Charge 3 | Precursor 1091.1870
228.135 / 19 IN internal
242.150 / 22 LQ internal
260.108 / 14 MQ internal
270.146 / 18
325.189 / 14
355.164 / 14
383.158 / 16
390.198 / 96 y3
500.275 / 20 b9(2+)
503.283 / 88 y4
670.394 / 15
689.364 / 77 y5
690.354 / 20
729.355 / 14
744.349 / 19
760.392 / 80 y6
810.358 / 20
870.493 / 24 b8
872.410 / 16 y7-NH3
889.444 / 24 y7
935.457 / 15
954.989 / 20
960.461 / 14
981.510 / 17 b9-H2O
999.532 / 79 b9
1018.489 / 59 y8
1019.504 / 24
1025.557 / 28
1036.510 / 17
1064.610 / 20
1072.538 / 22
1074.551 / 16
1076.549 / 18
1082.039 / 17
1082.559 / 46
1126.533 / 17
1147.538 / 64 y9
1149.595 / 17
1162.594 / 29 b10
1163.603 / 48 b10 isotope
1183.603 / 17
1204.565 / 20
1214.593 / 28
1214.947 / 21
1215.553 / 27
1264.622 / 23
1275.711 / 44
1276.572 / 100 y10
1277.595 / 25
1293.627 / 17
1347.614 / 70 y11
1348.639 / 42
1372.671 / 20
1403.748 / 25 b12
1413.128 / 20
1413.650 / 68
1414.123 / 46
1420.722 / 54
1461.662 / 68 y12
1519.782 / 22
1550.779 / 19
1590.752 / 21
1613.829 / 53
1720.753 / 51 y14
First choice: GLKLEESLEYLQFMQNAEEEEAWINEK at M+1, probability 0.90
Mods: none
Molecular formula: C145H220N34O50S
Calculated monoisotopic mass: 3269.5438 Da
Backbone bonds with an ion: 15 of 26
Species: Homo sapiens
Neutral mass: 3270.539 Da (M+1 peak)

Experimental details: The sample was obtained from Homo sapiens. The sample: material: lung tissue; clinical group: adjacent non-malignant lung tissue; method: nanoLC-MS/MS, Q Exactive Plus, data-dependent, label-free. Protease: trypsin. Fragmentation | HCD.